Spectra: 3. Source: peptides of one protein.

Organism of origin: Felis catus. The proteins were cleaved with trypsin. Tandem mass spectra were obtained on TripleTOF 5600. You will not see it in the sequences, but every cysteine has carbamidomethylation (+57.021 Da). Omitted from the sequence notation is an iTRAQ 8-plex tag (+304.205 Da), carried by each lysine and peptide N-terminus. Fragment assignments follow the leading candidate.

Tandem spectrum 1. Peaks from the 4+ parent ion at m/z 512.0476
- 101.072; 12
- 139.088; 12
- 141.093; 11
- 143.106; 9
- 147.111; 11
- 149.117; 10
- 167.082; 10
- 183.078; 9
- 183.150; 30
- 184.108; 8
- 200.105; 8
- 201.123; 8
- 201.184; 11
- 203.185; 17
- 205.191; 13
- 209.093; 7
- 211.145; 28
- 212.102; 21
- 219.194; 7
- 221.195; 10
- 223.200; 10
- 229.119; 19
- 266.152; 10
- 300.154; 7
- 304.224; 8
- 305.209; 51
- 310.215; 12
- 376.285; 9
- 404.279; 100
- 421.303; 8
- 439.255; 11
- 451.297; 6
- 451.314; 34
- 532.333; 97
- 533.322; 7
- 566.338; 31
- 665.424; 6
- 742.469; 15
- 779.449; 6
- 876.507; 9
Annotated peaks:
- 451.314: y1
- 566.338: y2
- 779.449: y4
- 876.507: y5
- 404.279: b1
- 532.333: b2
- 742.469: b4
- 376.285: a1
- 184.108: int(PN-CO)
- 212.102: int(PN)
- 300.154: int(VEA)
- 305.209: cleaved tag
Top candidate: VQPLVEAQPNVDK (prob. 99%)

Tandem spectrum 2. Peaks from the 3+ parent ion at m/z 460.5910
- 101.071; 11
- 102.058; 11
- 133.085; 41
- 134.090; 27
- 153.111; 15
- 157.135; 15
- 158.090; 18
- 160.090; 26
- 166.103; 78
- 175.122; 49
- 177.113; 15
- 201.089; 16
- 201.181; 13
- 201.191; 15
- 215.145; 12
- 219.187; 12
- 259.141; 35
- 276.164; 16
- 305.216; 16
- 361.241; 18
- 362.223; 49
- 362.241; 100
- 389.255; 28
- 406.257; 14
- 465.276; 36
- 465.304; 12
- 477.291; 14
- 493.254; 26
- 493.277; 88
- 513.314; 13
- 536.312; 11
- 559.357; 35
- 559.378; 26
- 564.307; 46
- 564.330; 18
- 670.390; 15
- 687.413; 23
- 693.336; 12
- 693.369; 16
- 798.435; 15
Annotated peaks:
- 276.164: y2
- 389.255: y3
- 559.357: y5
- 687.413: y6
- 362.241: b1
- 493.277: b2
- 564.307: b3
- 158.090: y1-NH3
- 259.141: y2-NH3
- 670.390: y6-NH3
- 798.435: y7-H2O
- 465.276: a2
- 536.312: a3
- 201.089: int(AE)
- 101.071: Q immonium
Top candidate: GMAEQVAITR (prob. 99%)

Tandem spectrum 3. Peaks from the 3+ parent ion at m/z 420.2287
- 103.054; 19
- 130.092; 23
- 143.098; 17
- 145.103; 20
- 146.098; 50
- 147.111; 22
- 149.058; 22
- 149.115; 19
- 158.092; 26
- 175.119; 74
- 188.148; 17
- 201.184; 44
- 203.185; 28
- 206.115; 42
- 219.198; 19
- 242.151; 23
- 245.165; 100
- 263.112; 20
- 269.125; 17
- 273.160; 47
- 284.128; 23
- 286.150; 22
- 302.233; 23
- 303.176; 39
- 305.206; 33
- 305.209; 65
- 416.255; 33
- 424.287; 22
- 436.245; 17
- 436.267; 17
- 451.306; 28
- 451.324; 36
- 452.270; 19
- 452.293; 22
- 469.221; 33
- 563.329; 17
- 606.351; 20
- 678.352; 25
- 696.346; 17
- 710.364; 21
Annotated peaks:
- 175.119: y1
- 303.176: y2
- 416.255: y3
- 563.329: y4
- 678.352: y5
- 452.270: b1
- 696.346: b3
- 158.092: y1-NH3
- 286.150: y2-NH3
- 424.287: a1
- 305.209: cleaved tag
Top candidate: FEDFLQR (prob. 99%)

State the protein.
2-oxoglutarate dehydrogenase complex component E1 (OGDH, A0ABI7XWC9).

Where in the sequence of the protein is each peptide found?
VQPLVEAQPNVDK (287-299), FEDFLQR (456-462), GMAEQVAITR (1112-1121).

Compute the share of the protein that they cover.
Coverage: 30 of 1215 residues, 2%.